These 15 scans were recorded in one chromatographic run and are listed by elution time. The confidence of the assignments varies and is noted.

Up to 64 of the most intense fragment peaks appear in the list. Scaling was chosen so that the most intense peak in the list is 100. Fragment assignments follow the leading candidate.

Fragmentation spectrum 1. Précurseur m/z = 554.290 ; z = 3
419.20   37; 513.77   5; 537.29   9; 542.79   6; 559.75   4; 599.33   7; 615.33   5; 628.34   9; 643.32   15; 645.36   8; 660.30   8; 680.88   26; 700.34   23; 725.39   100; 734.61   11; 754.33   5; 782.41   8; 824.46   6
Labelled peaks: 628.34 y6 | 725.39 y7 | 824.46 y8 | 680.88 y13^2 | 643.32 b6 | 419.20 b7^2 | 615.33 a6
Possible peptides: {"YHASAIH[Carbamidomethyl]VPGPEVAR": "30%"}
Measured neutral mass: 1659.848 Da

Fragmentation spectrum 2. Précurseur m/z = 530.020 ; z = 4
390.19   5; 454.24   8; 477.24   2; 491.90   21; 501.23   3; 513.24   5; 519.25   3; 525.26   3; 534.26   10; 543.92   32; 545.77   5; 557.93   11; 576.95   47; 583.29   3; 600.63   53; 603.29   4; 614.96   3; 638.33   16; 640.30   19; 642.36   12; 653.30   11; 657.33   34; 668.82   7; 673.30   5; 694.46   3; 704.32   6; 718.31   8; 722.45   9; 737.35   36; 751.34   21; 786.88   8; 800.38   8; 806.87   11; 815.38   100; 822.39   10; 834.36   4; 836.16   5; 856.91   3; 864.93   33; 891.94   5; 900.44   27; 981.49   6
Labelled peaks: 454.24 y7^2 | 583.29 y9^2 | 640.30 y10^2 | 737.35 y11^2 | 491.90 y11^3 | 786.88 y12^2 | 815.38 y13^2 | 543.92 y13^3 | 864.93 y14^2 | 576.95 y14^3 | 900.44 y15^2 | 600.63 y15^3 | 638.33 y16^3 | 657.33 y17^3 | 806.87 y13-NH3^2 | 891.94 y15-NH3^2
Possible peptides: {"FGLAVGVH[Carbamidomethyl]NEEGRDEFRK": "50%", "FGLAVGVHNE[Carbamidomethyl]EGRDEFRK": "10%", "FGLAVGVHNEE[Carbamidomethyl]GRDEFRK": "5%"}
Measured neutral mass: 2116.051 Da

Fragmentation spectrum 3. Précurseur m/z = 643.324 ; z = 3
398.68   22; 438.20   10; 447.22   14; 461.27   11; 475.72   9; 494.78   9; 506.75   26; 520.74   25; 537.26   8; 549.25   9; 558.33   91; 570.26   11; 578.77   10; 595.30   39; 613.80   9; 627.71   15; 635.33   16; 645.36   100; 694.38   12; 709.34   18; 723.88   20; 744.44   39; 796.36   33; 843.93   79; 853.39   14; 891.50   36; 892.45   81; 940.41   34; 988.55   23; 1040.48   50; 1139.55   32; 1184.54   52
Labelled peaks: 461.27 y5 | 558.33 y6 | 645.36 y7 | 744.44 y8 | 891.50 y9 | 988.55 y10 | 494.78 y10^2 | 694.38 y14^2 | 843.93 y17^2 | 892.45 y18^2 | 853.39 b9 | 940.41 b10 | 1184.54 b12
Possible peptides: {"SGPD[Dehydrated]SDGRVSPFVSPGVASK": "40%", "SGPDSD[Dehydrated]GRVSPFVSPGVASK": "40%", "SGPDS[Dehydrated]DGRVSPFVSPGVASK": "10%"}
Measured neutral mass: 1926.950 Da

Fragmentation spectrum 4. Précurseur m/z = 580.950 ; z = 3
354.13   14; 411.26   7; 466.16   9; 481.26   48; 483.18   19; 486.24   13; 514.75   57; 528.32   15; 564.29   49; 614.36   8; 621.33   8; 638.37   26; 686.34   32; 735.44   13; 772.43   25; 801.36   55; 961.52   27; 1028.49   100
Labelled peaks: 686.34 y5 | 801.36 y6 | 486.24 y8^2 | 1028.49 y9 | 514.75 y9^2 | 564.29 y10^2 | 483.18 b5-H2O
Possible peptides: {"EGGQELVGGLDC[Carbamidomethyl]TVHR[Methyl]": "35%"}
Measured neutral mass: 1739.828 Da

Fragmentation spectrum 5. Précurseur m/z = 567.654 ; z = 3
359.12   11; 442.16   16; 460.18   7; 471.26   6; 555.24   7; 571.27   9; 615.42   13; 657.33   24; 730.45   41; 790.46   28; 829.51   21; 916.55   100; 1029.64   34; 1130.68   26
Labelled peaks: 615.42 y5 | 730.45 y6 | 829.51 y7 | 916.55 y8 | 1029.64 y9 | 1130.68 y10 | 571.27 b5 | 359.12 int(DNE) | 471.26 int(DGK[Carbamidomethyl]L)
Possible peptides: {"IVDNETISVDGK[Carbamidomethyl]LIK": "35%"}
Measured neutral mass: 1699.940 Da

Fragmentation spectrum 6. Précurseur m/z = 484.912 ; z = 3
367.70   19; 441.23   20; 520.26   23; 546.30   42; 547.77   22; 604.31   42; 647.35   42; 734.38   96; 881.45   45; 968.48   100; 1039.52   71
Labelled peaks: 546.30 y4 | 647.35 y5 | 734.38 y6 | 367.70 y6^2 | 881.45 y7 | 441.23 y7^2 | 968.48 y8 | 1039.52 y9 | 520.26 y9^2
Possible peptides: {"LNWASFSTGEK[Carbamidomethyl]R": "50%", "LNWASFSTGE[Carbamidomethyl]KR": "20%"}
Measured neutral mass: 1451.714 Da

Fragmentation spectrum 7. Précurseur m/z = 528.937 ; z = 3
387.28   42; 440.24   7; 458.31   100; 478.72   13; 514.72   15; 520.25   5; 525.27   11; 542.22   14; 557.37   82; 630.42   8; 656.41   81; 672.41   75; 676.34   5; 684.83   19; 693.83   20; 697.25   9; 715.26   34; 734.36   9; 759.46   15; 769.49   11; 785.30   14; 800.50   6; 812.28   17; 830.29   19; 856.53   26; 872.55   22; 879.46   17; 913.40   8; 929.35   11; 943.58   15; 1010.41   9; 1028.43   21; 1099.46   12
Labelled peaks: 387.28 y3 | 458.31 y4 | 557.37 y5 | 672.41 y6 | 800.50 y7 | 693.83 y12^2 | 542.22 b5 | 785.30 b7 | 913.40 b8 | 1028.43 b9 | 514.72 b9^2 | 684.83 y12-H2O^2 | 734.36 y13-H2O^2 | 1010.41 b9-H2O
Possible peptides: {"VVGFDQDKDVAVLR, carrying an aluminium ion in place of three protons (+23.958 Da) at an undetermined site": "90%"}
Measured neutral mass: 1583.789 Da

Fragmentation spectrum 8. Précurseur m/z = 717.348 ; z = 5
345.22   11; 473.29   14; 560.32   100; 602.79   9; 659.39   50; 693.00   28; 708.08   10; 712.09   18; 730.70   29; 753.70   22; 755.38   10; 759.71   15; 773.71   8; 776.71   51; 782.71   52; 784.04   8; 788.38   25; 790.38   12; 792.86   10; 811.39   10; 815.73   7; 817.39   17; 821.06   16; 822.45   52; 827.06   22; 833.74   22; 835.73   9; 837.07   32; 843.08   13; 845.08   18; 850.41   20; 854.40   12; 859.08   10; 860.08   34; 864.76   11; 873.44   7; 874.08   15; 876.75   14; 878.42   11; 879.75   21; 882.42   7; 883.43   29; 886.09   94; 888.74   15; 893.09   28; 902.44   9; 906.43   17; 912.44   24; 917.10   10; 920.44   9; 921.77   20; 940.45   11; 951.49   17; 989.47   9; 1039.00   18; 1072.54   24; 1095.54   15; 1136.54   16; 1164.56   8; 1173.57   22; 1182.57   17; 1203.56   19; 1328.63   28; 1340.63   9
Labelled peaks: 345.22 y3 | 473.29 y4 | 560.32 y5 | 659.39 y6 | 822.45 y7 | 951.49 y8 | 784.04 y21^3 | 790.38 b8 | 1136.54 b11 | 1072.54 y19-H2O^2 | 1182.57 b23-H2O^2
Possible peptides: {"GKGM[Oxidation]VDSVFQAPMGTGTH[Carbamidomethyl]HAVLSSYEYVSQGLR": "15%", "GKGM[Oxidation]VDSVFQAPMGTGTHH[Carbamidomethyl]AVLSSYEYVSQGLR": "15%", "GKGM[Oxidation]VDSVFQAPM[Carbamidomethyl]GTGTHHAVLSSYEYVSQGLR": "5%"}
Measured neutral mass: 3581.704 Da

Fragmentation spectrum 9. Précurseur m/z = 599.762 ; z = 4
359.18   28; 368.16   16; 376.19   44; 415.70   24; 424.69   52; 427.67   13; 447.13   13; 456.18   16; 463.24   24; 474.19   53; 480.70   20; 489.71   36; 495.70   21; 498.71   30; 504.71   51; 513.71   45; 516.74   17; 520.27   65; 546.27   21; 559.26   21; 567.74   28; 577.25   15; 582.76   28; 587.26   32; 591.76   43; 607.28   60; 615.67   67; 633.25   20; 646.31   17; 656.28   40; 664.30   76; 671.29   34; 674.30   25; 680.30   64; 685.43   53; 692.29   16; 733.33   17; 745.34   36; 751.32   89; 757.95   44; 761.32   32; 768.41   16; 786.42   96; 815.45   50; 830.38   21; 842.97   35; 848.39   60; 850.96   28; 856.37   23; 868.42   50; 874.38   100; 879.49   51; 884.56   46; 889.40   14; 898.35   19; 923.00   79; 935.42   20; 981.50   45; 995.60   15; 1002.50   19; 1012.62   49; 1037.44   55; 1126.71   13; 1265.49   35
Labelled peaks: no assignments
Possible peptides: unknown
Measured neutral mass: 2395.019 Da

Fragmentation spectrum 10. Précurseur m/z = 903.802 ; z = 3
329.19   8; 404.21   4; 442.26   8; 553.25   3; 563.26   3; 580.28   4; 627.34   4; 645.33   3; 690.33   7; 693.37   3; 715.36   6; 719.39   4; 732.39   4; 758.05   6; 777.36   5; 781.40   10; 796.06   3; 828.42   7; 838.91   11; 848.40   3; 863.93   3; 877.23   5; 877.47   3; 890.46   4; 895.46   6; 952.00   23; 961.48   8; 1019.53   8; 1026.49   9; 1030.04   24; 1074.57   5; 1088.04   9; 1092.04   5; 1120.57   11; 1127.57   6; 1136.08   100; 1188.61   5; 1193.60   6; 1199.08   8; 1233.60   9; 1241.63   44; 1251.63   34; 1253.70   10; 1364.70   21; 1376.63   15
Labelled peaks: 877.47 y8 | 781.40 y15^2 | 838.91 y16^2 | 895.46 y17^2 | 952.00 y18^2 | 1030.04 y20^2 | 1136.08 y22^2 | 1241.63 y24^2 | 1127.57 y22-NH3^2
Possible peptides: {"NLPNPDGVLIN[Deamidated]GRGWGGNTFTVQPGK": "85%"}
Chemical formula: C120H185N35O37
Bond coverage: 8 of 25
Measured neutral mass: 2708.384 Da
Stretches of unproven order: N1-L2, P3-N4, P5-D6, G7-V8, G12-N18, T19-K26

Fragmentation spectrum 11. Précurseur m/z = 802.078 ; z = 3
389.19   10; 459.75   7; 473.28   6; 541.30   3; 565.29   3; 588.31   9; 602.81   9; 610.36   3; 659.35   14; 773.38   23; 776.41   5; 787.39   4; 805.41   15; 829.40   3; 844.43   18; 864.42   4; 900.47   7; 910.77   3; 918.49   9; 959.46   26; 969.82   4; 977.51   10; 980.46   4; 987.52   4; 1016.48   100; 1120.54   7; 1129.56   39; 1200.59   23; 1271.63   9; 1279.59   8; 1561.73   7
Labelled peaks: 588.31 y5 | 659.35 y6 | 773.38 y7 | 844.43 y8 | 959.46 y9 | 1016.48 y10 | 1129.56 y11 | 1200.59 y12 | 1271.63 y13 | 541.30 b5 | 805.41 b7 | 918.49 b8 | 787.39 b7-H2O | 900.47 b8-H2O | 987.52 b9-H2O
Possible peptides: {"VQLAETYLSQAALGDANAD[Carbamidomethyl]AIGR": "30%"}
Measured neutral mass: 2403.212 Da

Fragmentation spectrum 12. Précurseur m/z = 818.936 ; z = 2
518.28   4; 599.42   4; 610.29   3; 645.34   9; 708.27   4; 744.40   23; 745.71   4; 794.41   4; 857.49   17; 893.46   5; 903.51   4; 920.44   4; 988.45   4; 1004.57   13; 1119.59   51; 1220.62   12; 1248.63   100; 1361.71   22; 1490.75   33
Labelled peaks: 518.28 y4 | 893.46 y7 | 645.34 b5 | 744.40 b6 | 857.49 b7 | 1004.57 b8 | 1119.59 b9 | 1248.63 b10 | 1361.71 b11 | 1490.75 b12
Possible peptides: {"RPYT[Formyl]VVLFDEIEK": "65%", "[Formyl]-RPYTVVLFDEIEK": "25%"}
Measured neutral mass: 1635.857 Da

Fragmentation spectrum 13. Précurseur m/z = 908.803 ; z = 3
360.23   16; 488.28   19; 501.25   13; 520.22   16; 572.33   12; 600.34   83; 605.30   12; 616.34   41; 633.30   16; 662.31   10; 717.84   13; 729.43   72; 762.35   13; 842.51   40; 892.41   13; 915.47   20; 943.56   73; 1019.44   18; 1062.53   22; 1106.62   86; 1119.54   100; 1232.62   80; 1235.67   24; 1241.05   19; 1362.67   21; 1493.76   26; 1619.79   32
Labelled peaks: 360.23 y3 | 488.28 y4 | 616.34 y5 | 729.43 y6 | 842.51 y7 | 943.56 y8 | 1106.62 y9 | 1235.67 y10 | 600.34 b6 | 915.47 b8 | 1062.53 b9 | 1119.54 b10 | 1232.62 b11 | 520.22 int(PW[Dioxidation]FG)
Possible peptides: {"KVSGEVPW[Dioxidation]FGIEQEYTLLQQNVK": "85%"}
Chemical formula: C124H190N30O39
Bond coverage: 13 of 22
Measured neutral mass: 2723.387 Da
Stretches of unproven order: K1-V6, P7-W8, E12-Q13, N21-K23

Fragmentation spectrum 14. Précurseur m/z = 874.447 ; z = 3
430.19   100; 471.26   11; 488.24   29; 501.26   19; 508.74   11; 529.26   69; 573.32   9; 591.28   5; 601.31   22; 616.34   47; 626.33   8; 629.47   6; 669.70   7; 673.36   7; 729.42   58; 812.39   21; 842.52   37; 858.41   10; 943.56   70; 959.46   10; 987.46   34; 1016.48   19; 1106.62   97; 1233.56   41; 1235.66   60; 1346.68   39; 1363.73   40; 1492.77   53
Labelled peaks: 616.34 y5 | 729.42 y6 | 842.52 y7 | 943.56 y8 | 1106.62 y9 | 1235.66 y10 | 1363.73 y11 | 1492.77 y12 | 430.19 b4 | 529.26 b5 | 812.39 b7 | 959.46 b8 | 1016.48 b9 | 471.26 y4-NH3 | 1346.68 y11-NH3 | 673.36 y11-H2O^2
Possible peptides: {"[Carbamidomethyl]-VSGEVPWFGIEQEYTLLQQNVK": "50%", "VSGE[Carbamidomethyl]VPWFGIEQEYTLLQQNVK": "20%"}
Measured neutral mass: 2620.319 Da

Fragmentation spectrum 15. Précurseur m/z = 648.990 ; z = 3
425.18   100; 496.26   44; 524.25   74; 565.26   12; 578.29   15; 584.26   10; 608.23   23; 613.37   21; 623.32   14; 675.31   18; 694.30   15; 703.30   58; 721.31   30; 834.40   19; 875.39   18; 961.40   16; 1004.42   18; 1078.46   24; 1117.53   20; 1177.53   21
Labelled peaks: 425.18 b3 | 524.25 b4 | 623.32 b5 | 875.39 b7 | 1004.42 b8 | 1117.53 b9 | 584.26 int(PSNVAD)
Possible peptides: {"FYNVVVEELPSNVADLL, carrying an aluminium ion in place of three protons (+23.958 Da) at an undetermined site": "40%"}
Measured neutral mass: 1943.948 Da

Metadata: The sample material stems from Arabidopsis thaliana. The sample: material: rosette leaf, StrepTactin affinity eluate. Cleavage enzyme: trypsin. The instrument used was Q Exactive.